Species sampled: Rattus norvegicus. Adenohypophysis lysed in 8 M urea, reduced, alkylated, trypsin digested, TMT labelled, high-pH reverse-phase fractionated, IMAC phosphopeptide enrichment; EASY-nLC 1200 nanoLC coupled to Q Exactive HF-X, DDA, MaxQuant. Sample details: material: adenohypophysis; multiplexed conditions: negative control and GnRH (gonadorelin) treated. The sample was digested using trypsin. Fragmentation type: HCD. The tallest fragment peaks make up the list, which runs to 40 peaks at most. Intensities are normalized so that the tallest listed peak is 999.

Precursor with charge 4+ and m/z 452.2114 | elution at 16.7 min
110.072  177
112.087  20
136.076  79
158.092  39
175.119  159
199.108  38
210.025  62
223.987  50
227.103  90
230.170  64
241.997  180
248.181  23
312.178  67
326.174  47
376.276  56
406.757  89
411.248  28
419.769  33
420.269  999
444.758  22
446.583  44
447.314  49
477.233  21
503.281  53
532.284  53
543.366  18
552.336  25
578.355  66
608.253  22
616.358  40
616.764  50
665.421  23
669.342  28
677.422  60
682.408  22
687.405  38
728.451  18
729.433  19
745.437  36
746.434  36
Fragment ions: 175.119 [y1] | 312.178 [y2] | 411.248 [y3] | 477.233 [b2] | 616.764 [b8^2+] | 158.092 [y1-NH3] | 608.253 [b8-NH3^2+] | 110.072 [Imm-H] | 112.087 [Imm-R-NH3] | 136.076 [Imm-Y] | 230.170 [intact tag]
Ranked matches: {"(+229.16)-SC(+57.02)PNHYEDYVHR": "moderate, 70%", "other": "very low, 30%"}
Neutral mass: 1804.816 Da